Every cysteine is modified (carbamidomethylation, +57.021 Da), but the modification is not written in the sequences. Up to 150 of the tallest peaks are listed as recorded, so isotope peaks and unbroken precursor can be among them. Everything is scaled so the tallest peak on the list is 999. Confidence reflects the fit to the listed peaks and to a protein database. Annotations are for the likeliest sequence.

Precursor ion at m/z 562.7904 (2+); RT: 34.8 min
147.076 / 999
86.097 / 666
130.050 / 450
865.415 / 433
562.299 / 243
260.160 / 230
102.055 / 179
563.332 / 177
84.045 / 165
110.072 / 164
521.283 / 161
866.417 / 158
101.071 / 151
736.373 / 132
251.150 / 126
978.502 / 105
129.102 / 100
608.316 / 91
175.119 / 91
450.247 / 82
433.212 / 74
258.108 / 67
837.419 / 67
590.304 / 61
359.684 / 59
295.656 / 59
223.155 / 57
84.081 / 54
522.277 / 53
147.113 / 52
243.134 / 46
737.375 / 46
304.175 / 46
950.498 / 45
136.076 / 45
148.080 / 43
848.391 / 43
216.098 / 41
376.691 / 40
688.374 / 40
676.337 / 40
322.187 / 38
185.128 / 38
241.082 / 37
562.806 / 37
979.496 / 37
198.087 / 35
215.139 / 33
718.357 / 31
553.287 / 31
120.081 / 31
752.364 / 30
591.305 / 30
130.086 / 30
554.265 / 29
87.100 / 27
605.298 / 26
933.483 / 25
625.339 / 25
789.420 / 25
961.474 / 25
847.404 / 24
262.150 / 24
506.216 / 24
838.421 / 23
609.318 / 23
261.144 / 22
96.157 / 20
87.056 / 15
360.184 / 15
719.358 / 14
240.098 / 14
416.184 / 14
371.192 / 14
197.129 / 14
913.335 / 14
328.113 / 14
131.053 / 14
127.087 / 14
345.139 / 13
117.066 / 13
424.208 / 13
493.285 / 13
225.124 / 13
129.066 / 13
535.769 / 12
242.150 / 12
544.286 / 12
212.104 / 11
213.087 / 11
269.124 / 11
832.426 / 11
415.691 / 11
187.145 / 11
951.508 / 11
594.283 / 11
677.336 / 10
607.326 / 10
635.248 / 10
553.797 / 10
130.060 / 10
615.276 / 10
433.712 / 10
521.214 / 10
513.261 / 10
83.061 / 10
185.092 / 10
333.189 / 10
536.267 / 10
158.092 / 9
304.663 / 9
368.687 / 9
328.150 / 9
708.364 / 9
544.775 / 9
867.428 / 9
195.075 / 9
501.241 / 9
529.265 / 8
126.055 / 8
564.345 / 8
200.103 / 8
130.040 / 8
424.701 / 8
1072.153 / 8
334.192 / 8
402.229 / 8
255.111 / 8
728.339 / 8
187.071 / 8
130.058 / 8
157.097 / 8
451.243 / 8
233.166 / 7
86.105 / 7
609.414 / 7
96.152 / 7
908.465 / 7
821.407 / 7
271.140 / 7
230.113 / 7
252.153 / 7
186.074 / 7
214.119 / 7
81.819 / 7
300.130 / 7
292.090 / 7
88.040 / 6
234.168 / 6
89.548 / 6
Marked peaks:
147.076	y(1) +Q
260.160	y(2) +L
251.150	b(2) +HL
322.187	b(3) +A
450.247	b(4) +Q
521.283	b(5) +A
261.144	b(5)^2+
608.316	b(6) +S
304.663	b(6)^2+
736.373	b(7) +Q
368.687	b(7)^2+
865.415	b(8) +E
433.212	b(8)^2+
978.502	b(9) +L
129.066	y(1)-18
130.050	y(1)-17
242.150	y(2)-18
243.134	y(2)-17
371.192	y(3)-18
304.175	b(3)-18
590.304	b(6)-18
295.656	b(6)-18^2+
718.357	b(7)-18
359.684	b(7)-18^2+
847.404	b(8)-18
848.391	b(8)-17
424.208	b(8)-18^2+
424.701	b(8)-17^2+
961.474	b(9)-17
223.155	a(2)
493.285	a(5)
837.419	a(8)
185.128	LA internal
198.087	SQ-18 internal
200.103	AQ internal
216.098	SQ internal
230.113	QE-28 internal
240.098	QE-18 internal
258.108	QE internal
271.140	AQA internal
345.139	SQE internal
84.045	imm(E-18)
86.097	imm(L/I)
101.071	imm(Q)
102.055	imm(E)
110.072	imm(H)
87.100	imm(L/I) iso1
148.080	y(1) iso1
252.153	b(2) iso1
360.184	b(7)-18^2+ iso1
433.712	b(8)^2+ iso1
591.305	b(6)-18 iso1
609.318	b(6) iso1
719.358	b(7)-18 iso1
737.375	b(7) iso1
838.421	a(8) iso1
866.417	b(8) iso1
ID: HLAQASQELQ
Confidence: near certain
Next best: none close
Mods: none | Elemental formula: C47H77N15O17 | Precursor error: +3.6 ppm | Protein: Proprotein convertase subtilisin/kexin type 9 (PCSK9, Q8NBP7) | Measured neutral mass: 1123.566 Da | Stretches of unproven order: H1-L2

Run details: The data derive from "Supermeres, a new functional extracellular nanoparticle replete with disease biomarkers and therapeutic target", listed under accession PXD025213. Sampled organism(s): Homo sapiens. Digest: trypsin. Instrument used: Q Exactive Plus. Fragmentation used: HCD.